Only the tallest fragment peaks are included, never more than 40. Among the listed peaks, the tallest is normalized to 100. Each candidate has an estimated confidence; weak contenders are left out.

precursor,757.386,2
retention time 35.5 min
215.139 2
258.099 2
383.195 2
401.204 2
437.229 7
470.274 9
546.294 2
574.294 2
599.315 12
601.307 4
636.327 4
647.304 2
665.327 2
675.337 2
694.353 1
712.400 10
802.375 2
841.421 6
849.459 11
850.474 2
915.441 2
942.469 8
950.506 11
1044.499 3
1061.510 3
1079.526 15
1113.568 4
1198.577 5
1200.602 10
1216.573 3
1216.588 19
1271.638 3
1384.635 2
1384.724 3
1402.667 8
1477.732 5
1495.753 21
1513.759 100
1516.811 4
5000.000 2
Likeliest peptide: ELASYTHIEPTPR
Conf.: 99%
PTMs: none
Theoretical neutral mass: 1512.7573 Da
Backbone bonds with an ion: 9 of 12
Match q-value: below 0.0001
Observed mass: 1512.757 Da
Order not shown by the fragments: P10-R13
Annotation: 470.27 (y4), 599.32 (y5 +E), 712.40 (y6 +I), 849.46 (y7 +H), 950.51 (y8 +T), 1113.57 (y9 +Y), 1200.60 (y10 +S), 1271.64 (y11 +A), 636.33 (y11^2), 1384.72 (y12 +L), 401.20 (b4), 802.38 (b7 +YTH), 1044.50 (b9 +IE), 383.20 (b4-18), 647.30 (b6-18), 215.14 (a2), 1513.76 (p)

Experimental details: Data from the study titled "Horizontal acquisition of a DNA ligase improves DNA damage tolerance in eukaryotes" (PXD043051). This one is from Adineta vaga. The sample: material: whole animal soluble protein extract. Enzyme: trypsin. Analysis was carried out on timsTOF Pro.